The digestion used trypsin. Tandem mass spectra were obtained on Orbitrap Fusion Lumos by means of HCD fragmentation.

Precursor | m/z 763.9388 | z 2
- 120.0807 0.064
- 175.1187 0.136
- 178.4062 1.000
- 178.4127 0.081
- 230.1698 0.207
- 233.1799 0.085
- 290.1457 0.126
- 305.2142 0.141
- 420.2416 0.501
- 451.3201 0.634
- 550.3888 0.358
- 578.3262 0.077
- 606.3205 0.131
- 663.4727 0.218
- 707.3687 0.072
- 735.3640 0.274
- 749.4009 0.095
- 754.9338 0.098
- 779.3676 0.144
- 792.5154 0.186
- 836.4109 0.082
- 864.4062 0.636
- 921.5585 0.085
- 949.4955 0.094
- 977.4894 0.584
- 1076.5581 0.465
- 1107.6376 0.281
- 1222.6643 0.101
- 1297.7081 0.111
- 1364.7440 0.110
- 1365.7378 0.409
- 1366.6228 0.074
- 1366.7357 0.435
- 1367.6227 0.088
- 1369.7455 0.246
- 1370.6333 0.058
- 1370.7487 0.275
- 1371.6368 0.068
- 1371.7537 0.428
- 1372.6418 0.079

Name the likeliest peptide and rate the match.
(tmtpro)-DWEEIVK(tmtpro)
Match probability: 99%

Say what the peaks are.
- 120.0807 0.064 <n/a>
- 175.1187 0.136 <n/a>
- 178.4062 1.000 <n/a>
- 178.4127 0.081 <n/a>
- 230.1698 0.207 <n/a>
- 233.1799 0.085 <n/a>
- 290.1457 0.126 <n/a>
- 305.2142 0.141 <cleaved tag>
- 420.2416 0.501 <b1>
- 451.3201 0.634 <y1>
- 550.3888 0.358 <y2>
- 578.3262 0.077 <a2>
- 606.3205 0.131 <b2>
- 663.4727 0.218 <y3>
- 707.3687 0.072 <a3>
- 735.3640 0.274 <b3>
- 749.4009 0.095 <n/a>
- 754.9338 0.098 <prec-H2O++>
- 779.3676 0.144 <n/a>
- 792.5154 0.186 <y4>
- 836.4109 0.082 <a4>
- 864.4062 0.636 <b4>
- 921.5585 0.085 <y5>
- 949.4955 0.094 <a5>
- 977.4894 0.584 <b5>
- 1076.5581 0.465 <b6>
- 1107.6376 0.281 <y6>
- 1222.6643 0.101 <n/a>
- 1297.7081 0.111 <n/a>
- 1364.7440 0.110 <n/a>
- 1365.7378 0.409 <n/a>
- 1366.6228 0.074 <n/a>
- 1366.7357 0.435 <n/a>
- 1367.6227 0.088 <n/a>
- 1369.7455 0.246 <n/a>
- 1370.6333 0.058 <n/a>
- 1370.7487 0.275 <n/a>
- 1371.6368 0.068 <n/a>
- 1371.7537 0.428 <n/a>
- 1372.6418 0.079 <n/a>

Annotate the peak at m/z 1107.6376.
m/z 1107.6376 is due to y6, that is, the last 6 residues (WEEIVK), charge 1+.